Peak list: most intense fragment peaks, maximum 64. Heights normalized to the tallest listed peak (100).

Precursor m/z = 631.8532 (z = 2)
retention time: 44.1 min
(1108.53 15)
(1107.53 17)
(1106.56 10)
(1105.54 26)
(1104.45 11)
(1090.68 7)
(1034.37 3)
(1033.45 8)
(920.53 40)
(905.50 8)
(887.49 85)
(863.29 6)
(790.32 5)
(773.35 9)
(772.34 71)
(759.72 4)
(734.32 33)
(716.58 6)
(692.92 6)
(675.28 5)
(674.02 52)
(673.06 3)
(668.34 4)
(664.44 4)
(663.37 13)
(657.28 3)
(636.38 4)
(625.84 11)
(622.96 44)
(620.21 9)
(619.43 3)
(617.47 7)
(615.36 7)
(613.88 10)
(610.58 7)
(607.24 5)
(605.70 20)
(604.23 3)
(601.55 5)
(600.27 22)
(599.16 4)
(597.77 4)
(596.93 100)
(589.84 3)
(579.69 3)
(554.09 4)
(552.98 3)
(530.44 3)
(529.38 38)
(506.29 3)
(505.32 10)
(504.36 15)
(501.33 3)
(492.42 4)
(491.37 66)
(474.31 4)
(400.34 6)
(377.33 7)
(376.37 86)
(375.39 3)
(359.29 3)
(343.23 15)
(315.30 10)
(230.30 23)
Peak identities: 376.37 [y1]; 491.37 [y2]; 663.37 [y4]; 734.32 [y5]; 920.53 [y7]; 343.23 [b1]; 400.34 [b2]; 529.38 [b3]; 600.27 [b4]; 657.28 [b5]; 772.34 [b6]; 887.49 [b7]; 474.31 [y2-NH3]; 315.30 [a1]; 501.33 [a3]; 622.96 [p-H2O++]; 377.33 [y1 M+1]; 492.42 [y2 M+1]; 530.44 [b3 M+1]; 664.44 [y4 M+1]; 773.35 [b6 M+1]
Possible sequences:
* [TMT6plex]-IGEAGDDK[TMT6plex]	almost certain
Chemical formula: C48[13C]8H93N11[15N]2O19
Error: -0.1 ppm
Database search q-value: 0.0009
Source protein: ubiquitinyl hydrolase 1 (Usp31, E9Q6Y8)
Species: Mus musculus
Neutral mass: 1261.692 Da
Order not fixed by the main ion series: none

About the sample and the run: Organism(s): Mus musculus. The digestion used trypsin. Fragmented using CID. The fragment scans are low resolution (about ±0.5 m/z).